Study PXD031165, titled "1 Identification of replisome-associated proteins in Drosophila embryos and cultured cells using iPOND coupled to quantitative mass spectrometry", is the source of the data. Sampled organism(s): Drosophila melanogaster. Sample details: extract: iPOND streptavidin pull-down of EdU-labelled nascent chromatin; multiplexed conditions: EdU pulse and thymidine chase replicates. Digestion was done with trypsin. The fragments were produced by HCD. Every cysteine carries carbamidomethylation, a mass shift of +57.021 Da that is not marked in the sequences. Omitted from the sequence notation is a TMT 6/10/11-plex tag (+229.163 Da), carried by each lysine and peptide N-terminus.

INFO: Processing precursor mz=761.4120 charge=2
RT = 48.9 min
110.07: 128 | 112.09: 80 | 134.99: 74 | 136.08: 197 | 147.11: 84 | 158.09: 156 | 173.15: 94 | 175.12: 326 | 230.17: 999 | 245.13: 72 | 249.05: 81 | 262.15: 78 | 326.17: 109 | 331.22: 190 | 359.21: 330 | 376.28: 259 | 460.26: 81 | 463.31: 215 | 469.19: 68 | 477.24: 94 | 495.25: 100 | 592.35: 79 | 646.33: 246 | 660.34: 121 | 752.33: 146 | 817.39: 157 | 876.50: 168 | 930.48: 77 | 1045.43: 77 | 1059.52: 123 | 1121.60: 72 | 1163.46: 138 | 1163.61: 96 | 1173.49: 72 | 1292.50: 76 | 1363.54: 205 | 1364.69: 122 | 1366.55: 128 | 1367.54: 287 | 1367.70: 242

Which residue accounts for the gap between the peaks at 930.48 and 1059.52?
It works out to 129.04, which fits glutamate (E) (residue mass 129.04).

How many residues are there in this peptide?
Peptide length = 10 residues.

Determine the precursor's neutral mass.
Take the m/z, subtract 1.00728, multiply what remains by 2, and you get 1520.809 Da.

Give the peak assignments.
y1+ (376.28), y2+ (463.31), y3+ (592.35), y6+ (876.50), y9+ (1163.61), b1+ (359.21), b2+ (460.26), b4+ (646.33), b6+ (817.39), b7+ (930.48), b8+ (1059.52), a1+ (331.22), cleaved tag (230.17)

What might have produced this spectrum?
ETADGNLESK
Match confidence: 99%

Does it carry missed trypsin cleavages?
Missed sites: 0.